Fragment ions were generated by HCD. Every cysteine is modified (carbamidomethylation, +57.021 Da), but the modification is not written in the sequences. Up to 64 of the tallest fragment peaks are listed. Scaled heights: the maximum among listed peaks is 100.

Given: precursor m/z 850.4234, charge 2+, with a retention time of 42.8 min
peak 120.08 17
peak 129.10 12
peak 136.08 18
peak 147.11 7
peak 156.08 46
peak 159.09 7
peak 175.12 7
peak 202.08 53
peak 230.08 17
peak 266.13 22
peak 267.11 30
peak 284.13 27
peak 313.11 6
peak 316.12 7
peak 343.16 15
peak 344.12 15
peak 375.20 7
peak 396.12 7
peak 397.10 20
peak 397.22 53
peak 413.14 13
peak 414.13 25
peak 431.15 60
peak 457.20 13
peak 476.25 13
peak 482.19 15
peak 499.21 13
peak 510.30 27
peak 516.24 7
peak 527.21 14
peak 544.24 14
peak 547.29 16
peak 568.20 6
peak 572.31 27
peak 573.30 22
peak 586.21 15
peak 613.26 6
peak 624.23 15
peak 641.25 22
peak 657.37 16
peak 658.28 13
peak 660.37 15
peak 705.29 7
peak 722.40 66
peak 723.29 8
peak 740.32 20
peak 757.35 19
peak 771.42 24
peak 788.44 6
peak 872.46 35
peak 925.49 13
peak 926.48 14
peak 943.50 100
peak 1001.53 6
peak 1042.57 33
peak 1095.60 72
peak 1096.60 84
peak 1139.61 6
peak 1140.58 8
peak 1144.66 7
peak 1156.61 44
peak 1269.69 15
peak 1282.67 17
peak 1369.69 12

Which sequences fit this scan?
SNNDLNVATNFLLQH
Posterior probability: 99%

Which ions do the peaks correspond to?
y1 = 156.08, y2 = 284.13, y3 = 397.22, y4 = 510.30, y5 = 657.37, y6 = 771.42, y7 = 872.46, y8 = 943.50, y9 = 1042.57, y10 = 1156.61, y11 = 1269.69, b2 = 202.08, b3 = 316.12, b4 = 431.15, b5 = 544.24, b6 = 658.28, b7 = 757.35, y2-H2O = 266.13, y2-NH3 = 267.11, y8-H2O = 925.49, y8-NH3 = 926.48, b4-H2O = 413.14, b4-NH3 = 414.13, b5-NH3 = 527.21, b6-NH3 = 641.25, b7-NH3 = 740.32, a5 = 516.24, internal ND = 230.08, internal NDL = 343.16, internal NND = 344.12, internal NFL = 375.20, internal NNDL = 457.20, internal TNFL = 476.25, imm(F) = 120.08

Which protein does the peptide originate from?
Ubiquitin-associated domain-containing protein 2 (UBAC2, Q8NBM4), residues 330 to 344.

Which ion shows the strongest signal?
m/z 943.50, ion y8, the last 8 residues (ATNFLLQH), charge 1+.

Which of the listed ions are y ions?
y1, y2, y3, y4, y5, y6, y7, y8, y9, y10 and y11.

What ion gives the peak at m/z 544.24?
For m/z 544.24, the assignment is b5: the first 5 residues (SNNDL), charge 1+.